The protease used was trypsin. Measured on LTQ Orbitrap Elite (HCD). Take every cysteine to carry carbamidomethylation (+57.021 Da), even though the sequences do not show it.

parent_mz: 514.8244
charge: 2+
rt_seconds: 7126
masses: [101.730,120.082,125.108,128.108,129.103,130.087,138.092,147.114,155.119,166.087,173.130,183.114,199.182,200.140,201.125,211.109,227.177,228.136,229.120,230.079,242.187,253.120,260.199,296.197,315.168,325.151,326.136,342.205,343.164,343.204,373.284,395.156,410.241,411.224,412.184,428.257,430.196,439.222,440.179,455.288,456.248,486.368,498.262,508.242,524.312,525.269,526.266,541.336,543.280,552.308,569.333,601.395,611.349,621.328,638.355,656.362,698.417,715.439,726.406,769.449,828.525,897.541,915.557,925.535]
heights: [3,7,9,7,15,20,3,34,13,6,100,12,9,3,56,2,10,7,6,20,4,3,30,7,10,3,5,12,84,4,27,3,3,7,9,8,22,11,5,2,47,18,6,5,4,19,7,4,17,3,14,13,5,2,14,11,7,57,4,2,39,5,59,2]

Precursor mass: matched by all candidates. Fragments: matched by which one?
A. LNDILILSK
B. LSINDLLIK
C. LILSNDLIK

B, i.e. LSINDLLIK.

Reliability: 0.99
Fragment assignments: 147.114 y1 | 260.199 y2 | 373.284 y3 | 486.368 y4 | 601.395 y5 | 715.439 y6 | 828.525 y7 | 915.557 y8 | 201.125 b2 | 428.257 b4 | 543.280 b5 | 656.362 b6 | 769.449 b7 | 129.103 y1-18 | 130.087 y1-17 | 242.187 y2-18 | 698.417 y6-17 | 897.541 y8-18 | 183.114 b2-18 | 296.197 b3-18 | 410.241 b4-18 | 411.224 b4-17 | 525.269 b5-18 | 638.355 b6-18 | 173.130 a2 | 199.182 internal-LL-28 | 200.140 internal-IN-28 | 227.177 internal-LL | 228.136 internal-IN | 229.120 internal-DL | 230.079 internal-ND | 315.168 internal-SIN | 342.205 internal-DLL | 343.164 internal-IND | 430.196 internal-SIND | 455.288 internal-DLLI | 456.248 internal-INDL